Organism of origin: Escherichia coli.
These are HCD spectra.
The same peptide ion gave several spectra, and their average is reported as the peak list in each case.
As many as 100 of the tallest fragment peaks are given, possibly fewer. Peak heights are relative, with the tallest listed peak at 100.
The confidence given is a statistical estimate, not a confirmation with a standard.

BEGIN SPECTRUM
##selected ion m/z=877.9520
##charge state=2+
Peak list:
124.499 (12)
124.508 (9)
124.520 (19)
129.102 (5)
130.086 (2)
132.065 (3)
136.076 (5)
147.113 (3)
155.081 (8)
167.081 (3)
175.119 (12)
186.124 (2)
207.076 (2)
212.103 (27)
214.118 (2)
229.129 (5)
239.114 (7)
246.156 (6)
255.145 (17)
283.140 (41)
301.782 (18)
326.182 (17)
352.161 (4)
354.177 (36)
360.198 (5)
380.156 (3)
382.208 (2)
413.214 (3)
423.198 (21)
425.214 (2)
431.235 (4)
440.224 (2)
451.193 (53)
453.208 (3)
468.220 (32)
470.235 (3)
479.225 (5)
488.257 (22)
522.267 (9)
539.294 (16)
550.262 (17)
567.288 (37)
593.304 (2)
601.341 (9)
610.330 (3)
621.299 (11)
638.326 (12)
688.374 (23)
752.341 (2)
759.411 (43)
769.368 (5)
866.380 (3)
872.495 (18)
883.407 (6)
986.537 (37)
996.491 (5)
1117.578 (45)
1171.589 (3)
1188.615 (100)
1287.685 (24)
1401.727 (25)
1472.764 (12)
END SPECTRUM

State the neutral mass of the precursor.
Neutral mass = 2 × (m/z − 1.00728) = 1753.889 Da.

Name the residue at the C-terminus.
Arginine (R)

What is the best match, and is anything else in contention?
  PGGAANVAMNIASLGANAR	high, 99%

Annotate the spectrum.
155.081: b2
175.119: y1
186.124: int(NV-28)
212.103: b3
214.118: int(NV)
229.129: y2-17
246.156: y2
255.145: a4
283.140: b4
326.182: a5
354.177: b5
360.198: y3
431.235: y4
440.224: a6
451.193: b6-17
468.220: b6
488.257: y5
539.294: a7
550.262: b7-17
567.288: b7
601.341: y6
610.330: a8
621.299: b8-17
638.326: b8
688.374: y7
752.341: b9-17
759.411: y8
769.368: b9
866.380: b10-17
872.495: y9
883.407: b10
986.537: y10
996.491: b11
1117.578: y11
1171.589: y12-17
1188.615: y12
1287.685: y13
1401.727: y14
1472.764: y15

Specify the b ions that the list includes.
b2, b3, b4, b5, b6, b7, b8, b9, b10 and b11.

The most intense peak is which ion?
m/z 1188.615 is identified as y12, representing the last 12 residues (AMNIASLGANAR), charge 1+.

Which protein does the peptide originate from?
Bifunctional protein HldE (hldE, P76658), residues 50 to 68.

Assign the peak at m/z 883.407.
At m/z 883.407 the ion is b10, which denotes the first 10 residues (PGGAANVAMN), charge 1+.